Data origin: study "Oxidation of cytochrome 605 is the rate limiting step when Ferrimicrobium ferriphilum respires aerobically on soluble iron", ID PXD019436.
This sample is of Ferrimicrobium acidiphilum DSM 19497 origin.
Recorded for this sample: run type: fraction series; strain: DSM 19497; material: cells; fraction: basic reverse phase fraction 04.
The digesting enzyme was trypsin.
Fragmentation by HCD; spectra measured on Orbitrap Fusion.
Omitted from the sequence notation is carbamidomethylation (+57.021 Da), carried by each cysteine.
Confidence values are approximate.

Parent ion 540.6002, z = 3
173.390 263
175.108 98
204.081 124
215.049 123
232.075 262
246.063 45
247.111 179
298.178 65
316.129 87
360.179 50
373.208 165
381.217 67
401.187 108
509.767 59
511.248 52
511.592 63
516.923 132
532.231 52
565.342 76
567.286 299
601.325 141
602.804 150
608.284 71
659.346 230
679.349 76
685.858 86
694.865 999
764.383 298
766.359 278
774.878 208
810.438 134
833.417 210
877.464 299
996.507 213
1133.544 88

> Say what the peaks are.
381.22  y3 +SFK
565.34  y5 +AL
810.44  y8 +GST
996.51  y10 +GE
1133.54  y11 +H
567.29  y11^2
602.80  y12^2 +A
659.35  y13^2 +L
694.87  y14^2 +A
774.88  y15^2 +C
516.92  y15^3
232.08  b2 +AC
685.86  y14-18^2
766.36  y15-17^2
204.08  a2
373.21  int. STAL

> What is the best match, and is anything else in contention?
ACALAHGEGSTALSFK
Assignment confidence: 0.99